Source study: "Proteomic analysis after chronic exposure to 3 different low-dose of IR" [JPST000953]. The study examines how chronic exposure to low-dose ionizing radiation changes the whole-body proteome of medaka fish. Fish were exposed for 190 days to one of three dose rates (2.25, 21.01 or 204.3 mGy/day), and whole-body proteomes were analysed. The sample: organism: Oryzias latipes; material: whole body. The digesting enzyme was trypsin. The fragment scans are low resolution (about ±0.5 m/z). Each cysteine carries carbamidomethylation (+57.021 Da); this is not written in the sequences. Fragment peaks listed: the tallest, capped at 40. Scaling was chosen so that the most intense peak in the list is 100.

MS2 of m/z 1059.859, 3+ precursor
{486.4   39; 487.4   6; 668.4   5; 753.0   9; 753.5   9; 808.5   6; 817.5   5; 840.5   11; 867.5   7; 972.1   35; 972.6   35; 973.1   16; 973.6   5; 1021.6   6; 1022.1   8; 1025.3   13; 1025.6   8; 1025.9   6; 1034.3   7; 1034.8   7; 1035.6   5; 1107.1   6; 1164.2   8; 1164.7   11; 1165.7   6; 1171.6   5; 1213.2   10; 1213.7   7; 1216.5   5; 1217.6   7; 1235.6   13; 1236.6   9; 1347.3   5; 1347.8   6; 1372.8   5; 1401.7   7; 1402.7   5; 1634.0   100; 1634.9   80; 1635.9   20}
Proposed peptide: YASICQQN(deam)GLVPIVEPEILPDGDHDLQR
Probability correct: 0.60
Not ruled out: another sequence or form - 0.40
Identified fragments:
668.4  y5
753.0  y13^2+
808.5  y14-18^2+
817.5  y14^2+
840.5  y7
972.1  y17^2+
1021.6  y18^2+
1164.2  y21^2+
1217.6  b11-18
1235.6  b11
1236.6  b11 isotope
1634.0  y14
1634.9  y14 isotope